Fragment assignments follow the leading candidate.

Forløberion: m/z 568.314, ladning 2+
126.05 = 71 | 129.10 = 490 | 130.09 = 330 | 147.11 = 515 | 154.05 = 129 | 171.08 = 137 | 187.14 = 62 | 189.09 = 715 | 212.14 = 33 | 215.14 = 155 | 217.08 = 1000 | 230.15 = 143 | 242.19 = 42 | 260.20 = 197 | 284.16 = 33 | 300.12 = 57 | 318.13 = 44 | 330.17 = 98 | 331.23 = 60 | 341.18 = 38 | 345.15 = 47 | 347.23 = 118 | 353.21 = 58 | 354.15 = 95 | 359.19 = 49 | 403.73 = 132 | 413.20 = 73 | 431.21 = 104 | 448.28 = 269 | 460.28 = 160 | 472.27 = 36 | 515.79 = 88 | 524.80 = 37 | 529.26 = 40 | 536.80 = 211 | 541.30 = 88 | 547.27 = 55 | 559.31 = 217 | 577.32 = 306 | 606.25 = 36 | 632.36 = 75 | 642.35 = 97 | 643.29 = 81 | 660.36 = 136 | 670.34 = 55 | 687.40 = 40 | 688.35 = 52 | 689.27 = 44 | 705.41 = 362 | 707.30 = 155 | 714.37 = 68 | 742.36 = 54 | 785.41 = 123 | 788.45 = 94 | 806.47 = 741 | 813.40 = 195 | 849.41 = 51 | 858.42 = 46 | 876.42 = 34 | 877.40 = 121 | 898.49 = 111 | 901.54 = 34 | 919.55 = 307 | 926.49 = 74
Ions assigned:
ion	m/z
y1	147.11
y2	260.20
y3	347.23
y4	448.28
y5	577.32
y6	705.41
y6^2	353.21
y7	806.47
y7^2	403.73
y8	919.55
y8^2	460.28
y9^2	524.80
b2	217.08
b3	330.17
b4	431.21
b5	559.31
b6	688.35
b8	876.42
y1-H2O	129.10
y1-NH3	130.09
y2-H2O	242.19
y6-H2O	687.40
y7-H2O	788.45
y8-H2O	901.54
y9-H2O^2	515.79
b4-H2O	413.20
b5-H2O	541.30
b6-H2O	670.34
b8-H2O	858.42
a2	189.09
a6	660.36
internal IT-CO	187.14
internal TK-H2O	212.14
internal IT	215.14
internal TK	230.15
internal ETS-H2O	300.12
internal ETS	318.13
internal TKE-H2O	341.18
internal TKE	359.19
Candidate sequences: {"SEITKETSLK": "99%"}
Formula: C48H86N12O19
Explained intensity: 77%

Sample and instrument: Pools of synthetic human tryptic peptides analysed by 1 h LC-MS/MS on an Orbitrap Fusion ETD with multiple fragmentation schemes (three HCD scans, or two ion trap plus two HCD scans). Fragmentation = HCD. Material: synthetic peptides.